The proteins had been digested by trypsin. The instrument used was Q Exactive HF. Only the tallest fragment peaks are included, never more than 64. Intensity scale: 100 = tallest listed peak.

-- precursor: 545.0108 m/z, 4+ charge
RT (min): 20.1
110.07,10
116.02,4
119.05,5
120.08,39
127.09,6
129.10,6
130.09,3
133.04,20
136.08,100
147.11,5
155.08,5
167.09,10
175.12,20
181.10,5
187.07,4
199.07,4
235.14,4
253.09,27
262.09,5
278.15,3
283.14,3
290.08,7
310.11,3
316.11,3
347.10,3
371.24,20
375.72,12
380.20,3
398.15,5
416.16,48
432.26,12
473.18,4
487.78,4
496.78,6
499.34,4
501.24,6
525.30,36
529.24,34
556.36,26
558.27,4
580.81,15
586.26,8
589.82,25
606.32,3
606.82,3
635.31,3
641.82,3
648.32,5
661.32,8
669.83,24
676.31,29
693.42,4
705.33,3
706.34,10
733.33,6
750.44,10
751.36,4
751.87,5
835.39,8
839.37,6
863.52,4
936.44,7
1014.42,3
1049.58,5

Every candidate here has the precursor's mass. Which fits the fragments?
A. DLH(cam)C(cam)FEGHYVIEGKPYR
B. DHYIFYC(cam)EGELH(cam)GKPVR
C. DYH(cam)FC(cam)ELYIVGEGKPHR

Candidate B: DHYIFYC(cam)EGELH(cam)GKPVR. Matched b and y ions stand at 1 for A, 20 for B and 3 for C.

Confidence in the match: 90%
Peak assignments:
imm. H: 110.07
imm. F: 120.08
imm. C(cam): 133.04
imm. Y: 136.08
y1+: 175.12
internal EG: 187.07
b2+: 253.09
internal C(cam)E-CO: 262.09
internal C(cam)E: 290.08
internal EGE: 316.11
internal C(cam)EG: 347.10
y3+: 371.24
y6++: 375.72
internal H(cam)GK: 380.20
b3-H2O+: 398.15
b3+: 416.16
y7++: 432.26
y8-H2O++: 487.78
y8++: 496.78
y4+: 499.34
y12+++: 501.24
y9++: 525.30
b4+: 529.24
y5+: 556.36
y10-H2O++: 580.81
y10++: 589.82
a5+: 648.32
y11-NH3++: 661.32
y11++: 669.83
b5+: 676.31
y6+: 750.44
y12++: 751.36
y12++ isotope: 751.87
b6+: 839.37
y7+: 863.52
y9+: 1049.58